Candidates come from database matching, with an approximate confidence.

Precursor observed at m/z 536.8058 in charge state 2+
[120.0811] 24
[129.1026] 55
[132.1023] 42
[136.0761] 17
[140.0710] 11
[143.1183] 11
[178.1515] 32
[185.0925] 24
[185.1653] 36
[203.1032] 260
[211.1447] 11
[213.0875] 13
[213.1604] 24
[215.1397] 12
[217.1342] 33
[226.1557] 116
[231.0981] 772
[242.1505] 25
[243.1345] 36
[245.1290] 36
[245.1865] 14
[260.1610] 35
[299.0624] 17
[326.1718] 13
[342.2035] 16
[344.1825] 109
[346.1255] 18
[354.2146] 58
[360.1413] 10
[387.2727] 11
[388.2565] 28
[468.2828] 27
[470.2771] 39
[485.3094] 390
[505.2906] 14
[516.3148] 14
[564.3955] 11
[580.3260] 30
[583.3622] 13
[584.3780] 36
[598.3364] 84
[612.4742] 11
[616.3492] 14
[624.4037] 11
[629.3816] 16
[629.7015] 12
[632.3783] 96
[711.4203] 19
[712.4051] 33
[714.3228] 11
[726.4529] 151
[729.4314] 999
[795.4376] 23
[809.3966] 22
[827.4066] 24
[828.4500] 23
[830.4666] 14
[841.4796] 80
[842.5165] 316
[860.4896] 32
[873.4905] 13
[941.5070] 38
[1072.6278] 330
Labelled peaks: imm. F 120.0811; y1 132.1023; a2 203.1032; int. LP 211.1447; b2-H2O 213.0875; int. PF-CO 217.1342; int. PK 226.1557; b2 231.0981; y2-H2O 242.1505; y2-NH3 243.1345; int. PF 245.1290; y2 260.1610; b3-H2O 326.1718; b3 344.1825; int. PKQ 354.2146; y3 388.2565; y4-NH3 468.2828; int. PFPK 470.2771; y4 485.3094; int. PFPKQ 598.3364; y5 632.3783; y6-NH3 712.4051; y6 729.4314; b7-H2O 795.4376; y7 842.5165; b8 941.5070
Leading candidate: TELPFPKQI
Certainty: 99%
Not ruled out: none close
PTMs: none
Elemental formula: C51H81N11O14
Cleavages seen: 7 of 8
Source protein: Melanoma inhibitory activity protein 2 (MIA2, Q96PC5)

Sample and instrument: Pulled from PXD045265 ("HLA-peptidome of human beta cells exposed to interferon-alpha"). Taxonomy: Homo sapiens. Immunopeptidomics of the human ECN90 beta-cell line, resting or exposed to interferon-alpha, to see how the cytokine changes the HLA class I peptide repertoire. Only interferon-alpha-treated runs are present in this subset, with biological replicates split into odd and even HPLC fractions. Recorded for this sample: strain: ECN90 beta-cell line; material: pancreatic beta cells; treatment: interferon-alpha; fraction: odd HPLC fractions pool. These are peptides measured without any protease digest. Mass spectrometer used: Q Exactive HF.